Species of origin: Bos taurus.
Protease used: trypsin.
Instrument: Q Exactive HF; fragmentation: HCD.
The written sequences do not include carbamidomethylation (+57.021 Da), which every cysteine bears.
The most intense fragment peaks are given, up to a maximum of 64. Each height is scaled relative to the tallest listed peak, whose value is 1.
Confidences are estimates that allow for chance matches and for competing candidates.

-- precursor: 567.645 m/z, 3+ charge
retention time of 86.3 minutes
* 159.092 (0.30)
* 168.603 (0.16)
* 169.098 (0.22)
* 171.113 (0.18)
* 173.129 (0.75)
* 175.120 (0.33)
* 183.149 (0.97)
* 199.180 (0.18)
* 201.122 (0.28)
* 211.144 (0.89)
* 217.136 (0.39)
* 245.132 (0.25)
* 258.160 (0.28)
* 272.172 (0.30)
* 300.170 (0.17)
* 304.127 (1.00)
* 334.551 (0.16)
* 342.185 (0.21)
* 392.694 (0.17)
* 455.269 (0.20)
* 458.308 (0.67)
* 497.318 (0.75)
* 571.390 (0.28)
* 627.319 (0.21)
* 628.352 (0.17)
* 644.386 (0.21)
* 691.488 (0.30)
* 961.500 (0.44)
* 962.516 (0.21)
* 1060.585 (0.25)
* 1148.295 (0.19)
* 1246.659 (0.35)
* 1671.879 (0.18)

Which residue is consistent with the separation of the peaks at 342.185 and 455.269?
That is a gap of 113.084, so it matches leucine or isoleucine (L/I) (residue mass 113.084).

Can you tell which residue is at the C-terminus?
The residue is arginine (R).

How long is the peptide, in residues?
It contains 14 residues.

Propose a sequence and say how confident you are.
  PLMIWVTDTFPKPR, near certain, 99%

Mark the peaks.
ion	m/z
a2	183.15
b2	211.14
y4	497.32
int VT-28	173.13
y8	961.50
int LM-28	217.14
y10	1246.66
y1	175.12
y2	272.17
imm. W	159.09
int VT	201.12
y9	1060.59
int LM	245.13
b3	342.19
y5	644.39
b4	455.27
int IW	300.17

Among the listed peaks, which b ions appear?
b2, b3 and b4.

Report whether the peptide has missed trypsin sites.
Missed sites: 0.

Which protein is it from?
Immunoglobulin superfamily member 1 (IGSF1, A0AAA9SNC4), residues 1001 to 1014.

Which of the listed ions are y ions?
y1, y2, y4, y5, y8, y9 and y10.